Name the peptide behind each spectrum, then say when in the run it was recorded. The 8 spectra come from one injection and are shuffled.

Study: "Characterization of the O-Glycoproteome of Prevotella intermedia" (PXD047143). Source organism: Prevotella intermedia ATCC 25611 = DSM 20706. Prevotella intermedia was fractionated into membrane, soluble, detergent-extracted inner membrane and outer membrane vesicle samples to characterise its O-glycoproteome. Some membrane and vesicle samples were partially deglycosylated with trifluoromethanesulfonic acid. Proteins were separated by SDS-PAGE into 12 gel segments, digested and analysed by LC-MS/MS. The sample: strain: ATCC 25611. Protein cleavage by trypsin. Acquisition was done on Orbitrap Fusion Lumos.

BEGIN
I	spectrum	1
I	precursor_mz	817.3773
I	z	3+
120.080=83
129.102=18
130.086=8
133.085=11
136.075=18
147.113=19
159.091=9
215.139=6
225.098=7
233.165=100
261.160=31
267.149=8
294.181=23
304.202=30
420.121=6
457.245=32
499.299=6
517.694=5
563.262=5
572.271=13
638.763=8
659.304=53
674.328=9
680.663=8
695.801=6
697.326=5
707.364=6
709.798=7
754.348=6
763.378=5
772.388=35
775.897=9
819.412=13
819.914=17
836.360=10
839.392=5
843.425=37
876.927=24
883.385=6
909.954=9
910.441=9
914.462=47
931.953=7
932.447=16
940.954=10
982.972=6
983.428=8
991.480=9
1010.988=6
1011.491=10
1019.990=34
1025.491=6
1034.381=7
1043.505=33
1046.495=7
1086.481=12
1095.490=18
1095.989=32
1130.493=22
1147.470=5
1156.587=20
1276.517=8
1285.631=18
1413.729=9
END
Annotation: y1 +K 147.113, y2 +F 294.181, y3 +Y 457.245, y4 +D 572.271, y5 +S 659.304, y6 +I 772.388, y7 +A 843.425, y8 +A 914.462, y9 +E 1043.505, y10 +L 1156.587, y11 +E 1285.631, y12 +K 1413.729, y12^2 707.364, y13^2 +H 775.897, y14^2 +S 819.412, y15^2 +D 876.927, y16^2 +Q 940.954, y17^2 +T 991.480, y18^2 +G 1019.990, y19^2 +C(+47.98) 1095.490, b2 +FI 261.160, y1-H2O 129.102, y1-NH3 130.086, y9-H2O 1025.491, y16-H2O^2 931.953, y16-NH3^2 932.447, y17-NH3^2 982.972, y18-H2O^2 1010.988, y19-H2O^2 1086.481, b11-H2O 1276.517, b11-H2O^2 638.763, b12-NH3^2 695.801, a2 233.165, int(SH) 225.098, imm F 120.080, imm Y 136.075, y14^2 iso1 819.914, y18-H2O^2 iso1 1011.491, y19^2 iso1 1095.989
Peptide matches:
1. FIC(+47.98)GTQDSHKELEAAISDYFK (highly likely)
Elution time: 48.8 minutes

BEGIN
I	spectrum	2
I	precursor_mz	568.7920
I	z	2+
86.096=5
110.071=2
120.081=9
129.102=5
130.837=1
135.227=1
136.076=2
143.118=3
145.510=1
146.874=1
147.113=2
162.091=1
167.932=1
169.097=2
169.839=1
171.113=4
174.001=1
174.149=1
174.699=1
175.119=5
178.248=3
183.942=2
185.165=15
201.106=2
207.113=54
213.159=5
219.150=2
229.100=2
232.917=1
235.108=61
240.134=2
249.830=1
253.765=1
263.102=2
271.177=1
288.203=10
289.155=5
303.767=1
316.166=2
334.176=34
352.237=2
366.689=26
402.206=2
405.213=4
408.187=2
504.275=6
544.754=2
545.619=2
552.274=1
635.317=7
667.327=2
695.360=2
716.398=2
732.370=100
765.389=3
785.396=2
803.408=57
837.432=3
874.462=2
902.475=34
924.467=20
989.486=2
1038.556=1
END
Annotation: y1 +R 175.119, y2 +L 288.203, y4 +SE 504.275, y5 +M 635.317, y6 +P 732.370, y6^2 366.689, y7 +A 803.408, y7^2 402.206, y8 +V 902.475, b2 +SF 235.108, b3 +V 334.176, b4 +A 405.213, y2-NH3 271.177, y7-H2O 785.396, b3-H2O 316.166, a2 207.113, int(VA-CO) 143.118, int(AP) 169.097, int(VA) 171.113, int(PM-CO) 201.106, int(PM) 229.100, imm L/I 86.096, imm F 120.081
Peptide matches:
1. SFVAPMSELR (almost certain)
Elution time: 39.2 minutes

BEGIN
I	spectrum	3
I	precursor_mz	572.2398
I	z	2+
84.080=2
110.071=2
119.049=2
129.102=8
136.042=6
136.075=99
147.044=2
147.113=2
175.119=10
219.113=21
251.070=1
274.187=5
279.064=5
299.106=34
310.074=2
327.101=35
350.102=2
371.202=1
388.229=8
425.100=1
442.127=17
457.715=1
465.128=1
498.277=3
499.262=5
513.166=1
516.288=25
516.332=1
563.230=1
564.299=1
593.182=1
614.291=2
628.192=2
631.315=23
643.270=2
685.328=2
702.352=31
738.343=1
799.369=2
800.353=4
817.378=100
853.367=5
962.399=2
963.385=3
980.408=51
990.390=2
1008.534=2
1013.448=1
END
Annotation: y1 +R 175.119, y2 +V 274.187, y3 +N 388.229, y4 +Q 516.288, y5 +D 631.315, y6 +A 702.352, y7 +D 817.378, y8 +M(+31.99) 980.408, b2 +YM(+31.99) 327.101, b3 +D 442.127, b4 +A 513.166, b5 +D 628.192, y3-NH3 371.202, y4-H2O 498.277, y4-NH3 499.262, y5-NH3 614.291, y6-NH3 685.328, y7-H2O 799.369, y7-NH3 800.353, y8-H2O 962.399, y8-NH3 963.385, a2 299.106, parent-H2O^2 563.230, int(M(+31.99)D-CO) 251.070, int(M(+31.99)D) 279.064, int(M(+31.99)DA) 350.102, int(M(+31.99)DAD) 465.128, imm Y 136.075
Peptide matches:
1. YM(+31.99)DADQNVR (highly likely)
Elution time: 20.6 minutes

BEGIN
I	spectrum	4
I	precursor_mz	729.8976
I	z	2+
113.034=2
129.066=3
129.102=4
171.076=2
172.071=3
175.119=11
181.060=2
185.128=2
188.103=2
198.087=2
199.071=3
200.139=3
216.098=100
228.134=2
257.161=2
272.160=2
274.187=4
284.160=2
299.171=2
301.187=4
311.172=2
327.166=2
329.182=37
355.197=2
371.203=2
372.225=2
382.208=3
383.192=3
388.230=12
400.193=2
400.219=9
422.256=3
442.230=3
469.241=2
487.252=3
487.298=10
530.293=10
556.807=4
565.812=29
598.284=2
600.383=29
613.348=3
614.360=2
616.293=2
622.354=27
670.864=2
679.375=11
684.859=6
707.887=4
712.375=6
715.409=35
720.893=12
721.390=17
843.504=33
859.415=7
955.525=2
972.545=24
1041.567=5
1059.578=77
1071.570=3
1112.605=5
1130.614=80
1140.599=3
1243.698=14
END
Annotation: y1 +R 175.119, y2 +V 274.187, y3 +N 388.230, y4 +V 487.298, y5 +L 600.383, y6 +D 715.409, y7 +K 843.504, y7^2 422.256, y8 +Q(+0.98) 972.545, y9 +S 1059.578, y9^2 530.293, y10 +A 1130.614, y10^2 565.812, y11 +I 1243.698, y11^2 622.354, y12^2 +N 679.375, b2 +TN 216.098, b3 +I 329.182, b4 +A 400.219, b5 +S 487.252, b6 +Q(+0.98) 616.293, b8 +KD 859.415, b10 +LV 1071.570, y2-NH3 257.161, y3-NH3 371.203, y8-NH3 955.525, y9-H2O 1041.567, y10-H2O 1112.605, y10-H2O^2 556.807, y11-H2O^2 613.348, y12-NH3^2 670.864, b2-H2O 198.087, b2-NH3 199.071, b3-H2O 311.172, b4-H2O 382.208, b4-NH3 383.192, b5-H2O 469.241, b6-H2O 598.284, a2 188.103, a3 301.187, a4 372.225, parent-H2O^2 720.893, parent-NH3^2 721.390, int(IA) 185.128, int(NI-CO) 200.139, int(NI) 228.134, int(IAS) 272.160, int(NIA) 299.171, int(DLVN) 442.230
Peptide matches:
1. TNIASQ(+0.98)KDLVNVR (almost certain)
Elution time: 29.8 minutes

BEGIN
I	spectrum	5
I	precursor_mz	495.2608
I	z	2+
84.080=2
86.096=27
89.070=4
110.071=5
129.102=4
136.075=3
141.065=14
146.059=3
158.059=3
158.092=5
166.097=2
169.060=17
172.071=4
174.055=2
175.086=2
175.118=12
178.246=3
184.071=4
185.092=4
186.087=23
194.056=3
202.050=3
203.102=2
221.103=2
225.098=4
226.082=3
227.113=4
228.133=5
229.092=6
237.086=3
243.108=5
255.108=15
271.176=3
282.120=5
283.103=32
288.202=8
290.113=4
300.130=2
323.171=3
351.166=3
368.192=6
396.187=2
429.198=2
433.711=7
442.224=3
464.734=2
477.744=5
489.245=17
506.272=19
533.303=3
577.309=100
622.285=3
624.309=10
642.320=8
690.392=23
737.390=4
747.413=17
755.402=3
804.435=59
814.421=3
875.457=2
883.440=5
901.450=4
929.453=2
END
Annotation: y1 +R 175.118, y2 +I 288.202, y3 +W(+31.99) 506.272, y4 +A 577.309, y5 +I 690.392, y6 +G 747.413, y7 +G 804.435, b2 +AN 186.087, b3 +G 243.108, b4 +G 300.130, y2-NH3 271.176, y3-NH3 489.245, y8-NH3 901.450, b2-NH3 169.060, b3-H2O 225.098, b3-NH3 226.082, b4-H2O 282.120, b4-NH3 283.103, b5-NH3 396.187, a2 158.092, int(NG) 172.071, int(GGI) 228.133, int(NGG) 229.092, int(AW(+31.99)) 290.113, imm L/I 86.096
Peptide matches:
1. ANGGIAW(+31.99)IR (highly likely)
Elution time: 32.7 minutes

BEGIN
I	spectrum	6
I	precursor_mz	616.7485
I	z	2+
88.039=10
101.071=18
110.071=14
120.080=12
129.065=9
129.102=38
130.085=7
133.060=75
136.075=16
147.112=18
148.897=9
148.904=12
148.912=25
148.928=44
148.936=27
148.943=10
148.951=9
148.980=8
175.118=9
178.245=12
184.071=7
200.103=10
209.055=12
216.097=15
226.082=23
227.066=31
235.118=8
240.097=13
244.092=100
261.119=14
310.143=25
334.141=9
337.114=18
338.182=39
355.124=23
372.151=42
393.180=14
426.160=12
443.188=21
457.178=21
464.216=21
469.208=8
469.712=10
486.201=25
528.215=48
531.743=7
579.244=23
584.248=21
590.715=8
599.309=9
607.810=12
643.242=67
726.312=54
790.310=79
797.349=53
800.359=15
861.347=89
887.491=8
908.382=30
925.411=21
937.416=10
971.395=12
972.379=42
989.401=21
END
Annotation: y1 +K 147.112, y2 +M(+31.99) 310.143, y3 +M(+15.99) 457.178, y4 +A 528.215, y5 +D 643.242, y6 +F 790.310, y7 +A 861.347, y8 +Q 989.401, b2 +DQ 244.092, b3 +Q 372.151, b4 +A 443.188, y1-H2O 129.102, y1-NH3 130.085, y3-CH4SO 393.180, y4-CH4SO 464.216, y5-CH4SO 579.244, y6-CH4SO 726.312, y7-CH4SO 797.349, y8-CH4SO 925.411, y8-H2O 971.395, y8-NH3 972.379, y8-H2O^2 486.201, b2-H2O 226.082, b2-NH3 227.066, b3-NH3 355.124, b4-NH3 426.160, a1 88.039, a2 216.097, int(QA) 200.103, int(AFD) 334.141, imm Q 101.071, imm F 120.080
Peptide matches:
1. DQQAFDAM(+15.99)M(+31.99)K (highly likely)
Elution time: 24.2 minutes

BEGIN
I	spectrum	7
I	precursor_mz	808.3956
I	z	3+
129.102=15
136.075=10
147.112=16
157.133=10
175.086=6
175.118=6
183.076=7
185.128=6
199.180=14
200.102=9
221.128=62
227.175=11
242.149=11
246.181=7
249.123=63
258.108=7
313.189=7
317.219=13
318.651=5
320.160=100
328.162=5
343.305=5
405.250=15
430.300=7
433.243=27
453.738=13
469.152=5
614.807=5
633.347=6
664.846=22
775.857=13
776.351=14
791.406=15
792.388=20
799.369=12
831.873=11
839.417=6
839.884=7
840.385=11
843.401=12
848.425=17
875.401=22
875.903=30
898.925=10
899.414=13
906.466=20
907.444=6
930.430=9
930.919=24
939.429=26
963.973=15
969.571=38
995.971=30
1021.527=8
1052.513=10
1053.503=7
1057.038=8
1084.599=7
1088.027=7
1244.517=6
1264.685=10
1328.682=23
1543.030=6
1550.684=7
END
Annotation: y1 +K 147.112, y2 +V 246.181, y3 +A 317.219, y4 +I 430.300, y9 969.571, y10 +D 1084.599, y12 +PM(+15.99) 1328.682, y12^2 664.846, y13 +C(+119.00) 1550.684, y13^2 775.857, y14^2 +Q 839.884, y15^2 +A 875.401, y16^2 +Q 939.429, y17^2 +I 995.971, y18^2 +I 1052.513, y19^2 +A 1088.027, b2 +TF 249.123, b3 +A 320.160, b4 +I 433.243, y1-H2O 129.102, y12-CH4SO 1264.685, y15-CH4SO^2 843.401, y16-H2O^2 930.430, y16-NH3^2 930.919, y17-CH4SO^2 963.973, a2 221.128, a4 405.250, int(AI-CO) 157.133, int(AI) 185.128, int(II-CO) 199.180, int(QA) 200.102, int(II) 227.175, int(IQ) 242.149, int(IQA) 313.189, int(QAQ) 328.162, y14^2 iso1 840.385, y15^2 iso1 875.903
Peptide matches:
1. TFAIIQAQC(+119.00)PM(+15.99)DPNKAEIAVK (highly likely)
Elution time: 37.1 minutes

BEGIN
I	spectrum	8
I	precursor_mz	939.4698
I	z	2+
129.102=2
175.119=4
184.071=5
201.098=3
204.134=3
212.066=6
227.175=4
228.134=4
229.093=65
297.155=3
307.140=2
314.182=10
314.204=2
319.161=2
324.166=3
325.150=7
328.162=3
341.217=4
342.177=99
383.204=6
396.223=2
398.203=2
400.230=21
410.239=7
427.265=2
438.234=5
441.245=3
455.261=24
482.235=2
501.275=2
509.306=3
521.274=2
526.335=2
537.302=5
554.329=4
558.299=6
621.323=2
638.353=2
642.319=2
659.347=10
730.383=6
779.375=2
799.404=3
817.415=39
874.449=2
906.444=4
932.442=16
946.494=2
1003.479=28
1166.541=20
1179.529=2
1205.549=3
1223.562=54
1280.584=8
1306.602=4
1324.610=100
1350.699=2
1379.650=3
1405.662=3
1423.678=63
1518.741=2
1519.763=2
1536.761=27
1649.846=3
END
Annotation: y1 +R 175.119, y3 +PQ 400.230, y4 +T 501.275, y5 +G 558.299, y6 +T 659.347, y7 +A 730.383, y8 +S 817.415, y9 +D 932.442, y10 +A 1003.479, y11 +Y 1166.541, y12 +G 1223.562, y13 +T 1324.610, y14 +V 1423.678, y15 +L 1536.761, y16 +L 1649.846, b2 +NN 229.093, b3 +L 342.177, b4 +L 455.261, b5 +V 554.329, b9 946.494, y3-NH3 383.204, y6-NH3 642.319, y8-H2O 799.404, y12-H2O 1205.549, y13-H2O 1306.602, y14-H2O 1405.662, y15-H2O 1518.741, b2-NH3 212.066, b3-H2O 324.166, b3-NH3 325.150, b4-NH3 438.234, b5-NH3 537.302, b6-NH3 638.353, a2 201.098, a3 314.182, a4 427.265, a5 526.335, int(LL) 227.175, int(NL) 228.134, int(LVT) 314.204, int(NLL) 341.217
Peptide matches:
1. NNLLVTGYADSATGTPQR (almost certain)
Elution time: 37.5 minutes